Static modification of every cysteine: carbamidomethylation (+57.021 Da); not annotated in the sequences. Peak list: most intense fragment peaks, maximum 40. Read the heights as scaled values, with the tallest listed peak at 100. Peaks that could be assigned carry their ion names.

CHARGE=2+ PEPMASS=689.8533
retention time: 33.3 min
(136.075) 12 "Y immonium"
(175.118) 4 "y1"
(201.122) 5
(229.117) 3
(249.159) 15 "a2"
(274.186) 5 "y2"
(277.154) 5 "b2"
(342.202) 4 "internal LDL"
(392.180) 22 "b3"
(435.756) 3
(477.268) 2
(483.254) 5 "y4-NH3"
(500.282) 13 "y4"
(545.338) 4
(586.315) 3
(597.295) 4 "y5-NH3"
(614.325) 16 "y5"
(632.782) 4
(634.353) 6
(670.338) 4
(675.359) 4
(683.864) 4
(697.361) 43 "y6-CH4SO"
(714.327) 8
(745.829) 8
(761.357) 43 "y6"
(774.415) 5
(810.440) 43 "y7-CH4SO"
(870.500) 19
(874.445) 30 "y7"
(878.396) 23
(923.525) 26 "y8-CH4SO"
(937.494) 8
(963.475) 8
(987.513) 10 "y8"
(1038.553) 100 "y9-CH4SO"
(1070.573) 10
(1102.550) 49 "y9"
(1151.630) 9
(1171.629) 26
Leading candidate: YLDLIM[Oxidation]NPEVR
Chance of being right: 99%
PTMs: oxidation on M6; Chemical formula: C61H99N15O19S; Theoretical neutral mass: 1377.6962 Da; Precursor error: -3.0 ppm; Intensity explained: 73%; Cleavages seen: 8 of 10; Measured neutral mass: 1377.692 Da; Stretches of unproven order: Y1-L2, P8-E9

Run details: This one is from Polytomella sp. SAG 198.80. Conditions of this sample: strain: SAG 198.80; material: cells; medium: HBP medium with butyrate (1 gC/L); time: exponential growth phase. Digest: trypsin. Analysis was carried out on Q Exactive HF.